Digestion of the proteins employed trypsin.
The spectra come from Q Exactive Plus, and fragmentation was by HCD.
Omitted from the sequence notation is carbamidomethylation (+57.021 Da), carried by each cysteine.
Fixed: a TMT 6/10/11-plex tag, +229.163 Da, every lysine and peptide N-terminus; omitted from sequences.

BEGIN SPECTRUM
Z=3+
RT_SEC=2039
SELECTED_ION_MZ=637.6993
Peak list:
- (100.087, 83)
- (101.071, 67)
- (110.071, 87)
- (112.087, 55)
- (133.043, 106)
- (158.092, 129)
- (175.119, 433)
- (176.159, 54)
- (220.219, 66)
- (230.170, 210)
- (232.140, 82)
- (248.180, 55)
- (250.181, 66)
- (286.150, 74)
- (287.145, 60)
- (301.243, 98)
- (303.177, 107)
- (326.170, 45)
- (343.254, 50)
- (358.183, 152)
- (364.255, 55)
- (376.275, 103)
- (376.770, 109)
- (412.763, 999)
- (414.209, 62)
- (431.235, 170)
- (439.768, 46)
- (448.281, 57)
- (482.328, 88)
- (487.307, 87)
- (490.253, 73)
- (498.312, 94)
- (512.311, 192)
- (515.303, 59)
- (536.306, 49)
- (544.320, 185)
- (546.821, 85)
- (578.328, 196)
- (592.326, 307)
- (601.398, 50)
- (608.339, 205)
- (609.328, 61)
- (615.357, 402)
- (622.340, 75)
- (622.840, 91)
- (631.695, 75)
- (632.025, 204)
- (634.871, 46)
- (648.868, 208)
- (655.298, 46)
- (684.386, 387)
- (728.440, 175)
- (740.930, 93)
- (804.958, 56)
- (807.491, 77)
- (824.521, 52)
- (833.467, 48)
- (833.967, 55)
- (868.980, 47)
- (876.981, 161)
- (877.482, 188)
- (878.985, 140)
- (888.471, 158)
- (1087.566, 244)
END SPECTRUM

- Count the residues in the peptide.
  Its length is 15 residues.

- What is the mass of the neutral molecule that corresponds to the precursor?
  1910.076 Da, i.e. (m/z − 1.00728) × 3.

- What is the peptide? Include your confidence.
  IRPLDAQCLAIQGAR
ID confidence: confident

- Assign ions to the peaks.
  101.071: immonium Q | 112.087: immonium R-NH3 | 133.043: immonium C(cam) | 158.092: y1-NH3 | 175.119: y1 | 230.170: tag ion | 250.181: b2²⁺ | 286.150: y3-NH3 | 303.177: y3 | 326.170: int(PLD) | 343.254: b1 | 412.763: b5²⁺ | 414.209: y4-NH3 | 431.235: y4 | 439.768: b6-NH3²⁺ | 448.281: b6²⁺ | 482.328: b2-NH3 | 512.311: b7²⁺ | 544.320: y5 | 592.326: b8²⁺ | 615.357: y6 | 631.695: prec-H2O³⁺ | 632.025: prec-NH3³⁺ | 648.868: b9²⁺ | 684.386: b10²⁺ | 728.440: y7 | 740.930: b11²⁺ | 804.958: b12²⁺ | 807.491: b5-NH3 | 824.521: b5 | 833.467: b13²⁺ | 833.967: b13²⁺ isotope | 868.980: b14²⁺ | 888.471: y8 | 1087.566: y10